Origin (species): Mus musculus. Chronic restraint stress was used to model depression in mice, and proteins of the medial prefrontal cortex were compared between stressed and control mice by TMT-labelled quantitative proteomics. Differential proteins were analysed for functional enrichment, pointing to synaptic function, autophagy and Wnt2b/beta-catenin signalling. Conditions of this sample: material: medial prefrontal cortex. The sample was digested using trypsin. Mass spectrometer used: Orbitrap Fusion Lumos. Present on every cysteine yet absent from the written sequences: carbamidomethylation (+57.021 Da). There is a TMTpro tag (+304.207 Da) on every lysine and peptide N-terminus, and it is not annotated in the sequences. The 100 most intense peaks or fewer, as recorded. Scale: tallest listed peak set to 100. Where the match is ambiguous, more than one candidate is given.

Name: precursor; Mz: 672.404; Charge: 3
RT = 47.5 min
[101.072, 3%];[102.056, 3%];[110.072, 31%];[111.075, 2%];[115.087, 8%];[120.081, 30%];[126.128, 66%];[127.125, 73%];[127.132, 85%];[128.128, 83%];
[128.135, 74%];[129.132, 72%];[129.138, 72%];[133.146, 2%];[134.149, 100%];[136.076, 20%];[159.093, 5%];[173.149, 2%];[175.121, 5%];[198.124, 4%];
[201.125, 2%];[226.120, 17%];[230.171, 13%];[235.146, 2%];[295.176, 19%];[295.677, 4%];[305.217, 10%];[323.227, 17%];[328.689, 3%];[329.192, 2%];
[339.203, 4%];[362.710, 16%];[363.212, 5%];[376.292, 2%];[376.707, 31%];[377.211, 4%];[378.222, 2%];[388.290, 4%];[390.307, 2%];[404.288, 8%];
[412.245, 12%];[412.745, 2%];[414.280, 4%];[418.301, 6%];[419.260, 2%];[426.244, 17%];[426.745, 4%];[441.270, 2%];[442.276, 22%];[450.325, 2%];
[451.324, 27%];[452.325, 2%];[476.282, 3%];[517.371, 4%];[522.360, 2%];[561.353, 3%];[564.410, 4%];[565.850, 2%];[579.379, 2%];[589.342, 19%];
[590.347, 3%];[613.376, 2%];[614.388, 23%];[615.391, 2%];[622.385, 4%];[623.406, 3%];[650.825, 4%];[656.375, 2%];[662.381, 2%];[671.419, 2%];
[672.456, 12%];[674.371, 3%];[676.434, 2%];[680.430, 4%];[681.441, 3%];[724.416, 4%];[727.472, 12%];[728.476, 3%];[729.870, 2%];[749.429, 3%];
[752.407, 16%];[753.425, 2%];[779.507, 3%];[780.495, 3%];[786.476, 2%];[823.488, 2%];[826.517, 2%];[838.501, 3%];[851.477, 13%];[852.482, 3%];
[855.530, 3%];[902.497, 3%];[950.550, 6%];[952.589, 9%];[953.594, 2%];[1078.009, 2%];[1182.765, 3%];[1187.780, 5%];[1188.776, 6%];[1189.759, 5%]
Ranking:
  HFYVVIPQIYK, probability 99%
Mods: only the fixed ones; Molecular formula: C87[13C]14H153N17[15N]4O21; Share of listed intensity explained: 81%; Bonds covered: 10 of 10; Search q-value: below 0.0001
Ions assigned:
101.072	immonium Q
110.072	immonium H
111.075	immonium H 13C
120.081	immonium F
126.128	tag reporter
127.125	tag reporter
127.132	tag reporter
128.128	tag reporter
128.135	tag reporter
129.132	tag reporter
129.138	tag reporter
133.146	tag reporter
134.149	tag reporter
136.076	immonium Y
198.124	PQ-CO internal
226.120	PQ internal
295.176	b2^2
295.677	b2^2 13C
305.217	intact tag
339.203	IPQ internal
376.707	b3^2
377.211	b3^2 13C
414.280	a1
426.244	b4^2
426.745	b4^2 13C
442.276	b1
451.324	y1
452.325	y1 13C
561.353	a2
589.342	b2
590.347	b2 13C
614.388	y2
615.391	y2 13C
724.416	a3
727.472	y3
728.476	y3 13C
752.407	b3
823.488	a4
838.501	y4-NH3
851.477	b4
852.482	b4 13C
855.530	y4
950.550	b5
952.589	y5
953.594	y5 13C